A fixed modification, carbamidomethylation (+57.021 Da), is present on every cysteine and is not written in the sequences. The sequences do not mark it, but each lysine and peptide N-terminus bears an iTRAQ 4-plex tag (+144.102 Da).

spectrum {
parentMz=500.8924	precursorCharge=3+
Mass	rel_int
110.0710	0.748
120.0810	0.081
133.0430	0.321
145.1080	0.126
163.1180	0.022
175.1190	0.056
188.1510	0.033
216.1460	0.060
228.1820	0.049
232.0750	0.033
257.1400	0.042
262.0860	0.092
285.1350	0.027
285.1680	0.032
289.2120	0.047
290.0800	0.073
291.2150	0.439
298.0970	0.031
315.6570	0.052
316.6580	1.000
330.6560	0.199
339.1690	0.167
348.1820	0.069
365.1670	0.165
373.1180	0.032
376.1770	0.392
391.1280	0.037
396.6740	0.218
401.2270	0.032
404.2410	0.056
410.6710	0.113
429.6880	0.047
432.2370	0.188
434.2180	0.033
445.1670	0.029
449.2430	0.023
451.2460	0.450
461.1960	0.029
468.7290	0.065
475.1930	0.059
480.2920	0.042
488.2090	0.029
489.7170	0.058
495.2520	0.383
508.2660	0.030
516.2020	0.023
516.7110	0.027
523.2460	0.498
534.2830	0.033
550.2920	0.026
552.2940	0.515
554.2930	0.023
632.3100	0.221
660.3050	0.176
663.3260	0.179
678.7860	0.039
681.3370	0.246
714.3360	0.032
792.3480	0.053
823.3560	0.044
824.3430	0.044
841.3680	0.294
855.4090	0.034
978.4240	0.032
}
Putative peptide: ACFHCETCK, confident
Calculated mass: 1499.6563 Da
Mass error: -0.6 ppm
Protein's organism: Mus musculus
Residues the ladder does not order: none
Ion assignments: {"immonium H": 110.07, "immonium F": 120.08, "immonium C(cam)": 133.04, "intact tag": 145.11, "a1": 188.15, "b1": 216.15, "internal-FH-CO": 257.14, "internal-TC": 262.09, "internal-FH": 285.14, "internal-CE": 290.08, "y1": 291.22, "internal-HC": 298.10, "b4 2+": 330.66, "a2": 348.18, "internal-CET-H2O": 373.12, "b2": 376.18, "internal-CET": 391.13, "b5 2+": 410.67, "y2-NH3": 434.22, "internal-CFH": 445.17, "y2": 451.25, "b6 2+": 475.19, "y6 2+": 489.72, "a3": 495.25, "b7-H2O 2+": 516.71, "b3": 523.25, "y3-H2O": 534.28, "y3": 552.29, "a4": 632.31, "b4": 660.31, "y4-H2O": 663.33, "y4": 681.34, "y5-H2O": 823.36, "y5-NH3": 824.34, "y5": 841.37, "y6": 978.42}

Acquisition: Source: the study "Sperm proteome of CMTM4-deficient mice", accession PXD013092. This one is from Mus musculus. Recorded for this sample: material: sperm; itraq mix: Cmtm4 knockout and wild type. The proteins were cleaved with trypsin. Spectra from Q Exactive.